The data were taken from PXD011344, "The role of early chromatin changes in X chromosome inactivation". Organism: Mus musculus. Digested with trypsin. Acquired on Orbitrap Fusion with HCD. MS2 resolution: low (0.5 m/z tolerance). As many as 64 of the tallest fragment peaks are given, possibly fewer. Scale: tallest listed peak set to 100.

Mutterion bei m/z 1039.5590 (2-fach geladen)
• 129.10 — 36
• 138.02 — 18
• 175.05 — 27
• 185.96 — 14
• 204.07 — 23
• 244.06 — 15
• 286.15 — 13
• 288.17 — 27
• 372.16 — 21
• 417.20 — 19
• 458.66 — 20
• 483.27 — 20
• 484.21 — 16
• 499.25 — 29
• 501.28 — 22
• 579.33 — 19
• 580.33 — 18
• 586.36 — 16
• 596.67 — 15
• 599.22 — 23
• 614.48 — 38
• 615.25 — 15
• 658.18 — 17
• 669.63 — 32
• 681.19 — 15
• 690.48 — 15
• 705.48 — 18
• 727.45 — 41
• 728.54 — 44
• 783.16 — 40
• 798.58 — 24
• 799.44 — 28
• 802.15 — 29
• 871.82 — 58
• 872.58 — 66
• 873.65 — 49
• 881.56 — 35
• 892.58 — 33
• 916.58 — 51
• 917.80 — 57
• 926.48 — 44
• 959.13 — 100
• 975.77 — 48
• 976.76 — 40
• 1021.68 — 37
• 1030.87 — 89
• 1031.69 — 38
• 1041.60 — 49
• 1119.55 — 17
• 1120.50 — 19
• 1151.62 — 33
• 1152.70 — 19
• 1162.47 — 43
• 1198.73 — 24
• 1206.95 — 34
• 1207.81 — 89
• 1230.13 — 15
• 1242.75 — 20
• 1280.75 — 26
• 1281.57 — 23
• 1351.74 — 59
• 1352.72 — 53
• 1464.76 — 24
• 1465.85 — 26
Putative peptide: KDKEIIAEYDTQVKEIR (0.99)
Chemical formula: C91H152N24O31
Monoisotopic mass: 2077.1055 Da
Mass error: -1.0 ppm
Share of listed intensity explained: 32%
Protein: SLIT-ROBO Rho GTPase-activating protein 2 (Srgap2, Q91Z67)
Species: Mus musculus
Stretches of unproven order: Y9-K14
Labelled peaks: 175.05: y1, 288.17: y2, 417.20: y3, 1151.62: y9, 1280.75: y10, 1351.74: y11, 1464.76: y12, 975.77: y16^2+, 244.06: b2, 372.16: b3, 501.28: b4, 614.48: b5, 727.45: b6, 798.58: b7, 483.27: b4-H2O, 586.36: a5, 1030.87: precursor-H2O^2+, 1152.70: y9 iso1, 1281.57: y10 iso1, 1352.72: y11 iso1, 1465.85: y12 iso1